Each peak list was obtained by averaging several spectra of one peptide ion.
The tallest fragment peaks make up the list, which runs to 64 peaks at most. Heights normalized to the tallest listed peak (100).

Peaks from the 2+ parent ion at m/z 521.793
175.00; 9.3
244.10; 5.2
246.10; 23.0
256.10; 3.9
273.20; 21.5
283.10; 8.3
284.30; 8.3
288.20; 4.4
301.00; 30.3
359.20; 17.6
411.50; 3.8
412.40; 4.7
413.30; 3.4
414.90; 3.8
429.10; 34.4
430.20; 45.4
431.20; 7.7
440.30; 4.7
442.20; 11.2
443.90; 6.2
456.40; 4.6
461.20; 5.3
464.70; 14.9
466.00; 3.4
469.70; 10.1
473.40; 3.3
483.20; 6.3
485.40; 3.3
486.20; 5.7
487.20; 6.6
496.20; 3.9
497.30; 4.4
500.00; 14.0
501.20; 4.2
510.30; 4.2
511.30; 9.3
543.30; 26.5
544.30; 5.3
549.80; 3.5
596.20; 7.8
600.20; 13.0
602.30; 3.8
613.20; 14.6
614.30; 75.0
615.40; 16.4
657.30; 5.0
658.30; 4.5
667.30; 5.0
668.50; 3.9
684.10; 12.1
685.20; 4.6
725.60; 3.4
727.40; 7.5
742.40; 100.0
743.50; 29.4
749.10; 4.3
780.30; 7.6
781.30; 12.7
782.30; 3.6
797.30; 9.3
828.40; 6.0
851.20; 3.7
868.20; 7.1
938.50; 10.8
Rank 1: NWQALALAR
Match probability: 99%
Alternatives: none in contention
Modifications: none
Formula: C47H75N15O12
Share of listed intensity explained: 66%
Bonds covered: 8 of 8
Residues whose order the peaks leave open: none
Labelled peaks:
175.00 y1
246.10 y2
283.10 b2-H2O
301.00 b2
359.20 y3
429.10 b3
430.20 y4
431.20 y4 iso1
464.70 y8^2+
483.20 b4-NH3
500.00 b4
543.30 y5
544.30 y5 iso1
596.20 b5-NH3
613.20 b5
614.30 y6
615.40 y6 iso1
667.30 b6-NH3
742.40 y7
743.50 y7 iso1
780.30 b7-NH3
797.30 b7

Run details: Sample: Escherichia coli. Dissociation method: CID. Fragments were measured at unit resolution, so match them within 0.5 m/z.